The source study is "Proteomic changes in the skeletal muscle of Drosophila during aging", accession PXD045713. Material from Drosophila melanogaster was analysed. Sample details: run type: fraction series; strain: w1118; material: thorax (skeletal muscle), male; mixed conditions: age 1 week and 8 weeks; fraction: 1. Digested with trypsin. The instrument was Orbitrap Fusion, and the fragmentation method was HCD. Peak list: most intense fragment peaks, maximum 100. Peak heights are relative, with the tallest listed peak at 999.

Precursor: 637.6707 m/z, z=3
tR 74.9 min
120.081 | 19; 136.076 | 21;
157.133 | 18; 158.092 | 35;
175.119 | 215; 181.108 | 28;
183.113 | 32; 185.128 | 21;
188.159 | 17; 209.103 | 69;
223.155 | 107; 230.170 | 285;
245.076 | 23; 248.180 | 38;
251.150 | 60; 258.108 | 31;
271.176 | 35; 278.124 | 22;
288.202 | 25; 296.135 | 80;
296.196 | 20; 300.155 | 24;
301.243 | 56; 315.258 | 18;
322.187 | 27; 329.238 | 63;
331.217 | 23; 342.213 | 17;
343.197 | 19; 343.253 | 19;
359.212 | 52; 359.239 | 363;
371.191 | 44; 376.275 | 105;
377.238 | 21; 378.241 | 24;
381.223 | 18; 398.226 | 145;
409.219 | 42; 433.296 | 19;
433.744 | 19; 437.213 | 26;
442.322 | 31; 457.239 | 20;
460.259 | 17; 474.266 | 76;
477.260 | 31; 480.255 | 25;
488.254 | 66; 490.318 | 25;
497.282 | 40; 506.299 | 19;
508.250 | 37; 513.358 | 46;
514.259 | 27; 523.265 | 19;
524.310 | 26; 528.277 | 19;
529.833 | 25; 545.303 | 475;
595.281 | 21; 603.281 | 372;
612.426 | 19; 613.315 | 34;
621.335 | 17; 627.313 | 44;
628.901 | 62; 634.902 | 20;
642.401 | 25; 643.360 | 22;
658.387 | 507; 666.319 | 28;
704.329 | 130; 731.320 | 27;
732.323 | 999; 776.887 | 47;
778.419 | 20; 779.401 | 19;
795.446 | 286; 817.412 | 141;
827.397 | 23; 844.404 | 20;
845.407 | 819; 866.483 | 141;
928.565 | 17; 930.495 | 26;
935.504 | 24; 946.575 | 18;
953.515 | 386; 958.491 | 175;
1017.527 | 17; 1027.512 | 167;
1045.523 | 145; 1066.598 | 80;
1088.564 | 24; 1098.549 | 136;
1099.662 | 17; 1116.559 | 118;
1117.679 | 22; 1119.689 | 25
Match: (tmt)-EEDELISAHIADAIR, 0.99
Mods: a TMT 6/10/11-plex tag on the N-terminus
Formula: C79[13C]4H136N21[15N]O29
Bond coverage: 14 of 14
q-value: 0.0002
Species: Drosophila melanogaster
Precursor neutral mass: 1909.990 Da
Annotated peaks: int(IA-CO) at 157.133, y1-NH3 at 158.092, y1 at 175.119, int(AH-CO) at 181.108, int(IA) at 185.128, int(AH) at 209.103, int(HI-CO) at 223.155, cleaved tag at 230.170, int(ED) at 245.076, int(HI) at 251.150, int(ADA) at 258.108, y2-NH3 at 271.176, int(SAH-H2O) at 278.124, y2 at 288.202, int(SAH) at 296.135, int(IAD) at 300.155, int(AHI) at 322.187, a1 at 331.217, y3-NH3 at 342.213, b1 at 359.212, y3 at 359.239, int(IADA) at 371.191, y7++ at 398.226, int(ISAH) at 409.219, y8++ at 433.744, int(HIAD) at 437.213, y4-NH3 at 457.239, a2 at 460.259, y4 at 474.266, y9++ at 477.260, b2 at 488.254, y5-NH3 at 528.277, y5 at 545.303, b3 at 603.281, b9++ at 627.313, y6 at 658.387, a4 at 704.329, b4 at 732.323, b12++ at 776.887, y7-NH3 at 778.419, y7 at 795.446, a5 at 817.412, b5-H2O at 827.397, b5 at 845.407, y8 at 866.483, a6 at 930.495, y9-H2O at 935.504, y9 at 953.515, b6 at 958.491, a7 at 1017.527, b7-H2O at 1027.512, b7 at 1045.523, y10 at 1066.598, a8 at 1088.564, b8-H2O at 1098.549, b8 at 1116.559